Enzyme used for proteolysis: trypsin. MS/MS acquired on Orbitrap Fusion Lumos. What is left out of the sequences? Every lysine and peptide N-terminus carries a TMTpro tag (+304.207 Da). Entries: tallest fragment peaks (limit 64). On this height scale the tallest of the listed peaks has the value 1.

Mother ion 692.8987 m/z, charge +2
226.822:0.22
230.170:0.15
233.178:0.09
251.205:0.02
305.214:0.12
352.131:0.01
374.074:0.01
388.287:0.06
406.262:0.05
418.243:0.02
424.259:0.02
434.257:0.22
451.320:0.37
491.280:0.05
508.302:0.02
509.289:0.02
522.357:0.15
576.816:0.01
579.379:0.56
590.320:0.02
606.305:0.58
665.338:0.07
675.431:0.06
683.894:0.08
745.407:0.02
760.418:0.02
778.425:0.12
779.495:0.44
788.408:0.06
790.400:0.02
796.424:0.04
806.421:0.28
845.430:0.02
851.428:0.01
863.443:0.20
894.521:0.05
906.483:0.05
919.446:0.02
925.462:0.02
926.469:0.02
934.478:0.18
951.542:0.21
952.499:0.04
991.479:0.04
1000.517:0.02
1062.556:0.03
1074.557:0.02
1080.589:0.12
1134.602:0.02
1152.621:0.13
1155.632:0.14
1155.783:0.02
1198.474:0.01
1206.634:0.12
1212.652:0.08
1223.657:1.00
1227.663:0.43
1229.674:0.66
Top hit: EGDSIGAK (prob. 99%)
Mods: only the fixed ones
Formula: C47[13C]14H103N11[15N]4O20
Theoretical neutral mass: 1383.7855 Da
Precursor error: -1.9 ppm
Matched intensity: 50%
Precursor neutral mass: 1383.783 Da
Order taken from the database: S4-I5
Peak annotations: intact tag (305.214), a1 (406.262), b1 (434.257), y1 (451.320), b2 (491.280), y2 (522.357), y3 (579.379), b3 (606.305), y4-NH3 (675.431), p-H2O++ (683.894), a5 (778.425), y5 (779.495), b5-H2O (788.408), b5 (806.421), b6-H2O (845.430), b6 (863.443), y6 (894.521), a7 (906.483), b7 (934.478), y7 (951.542)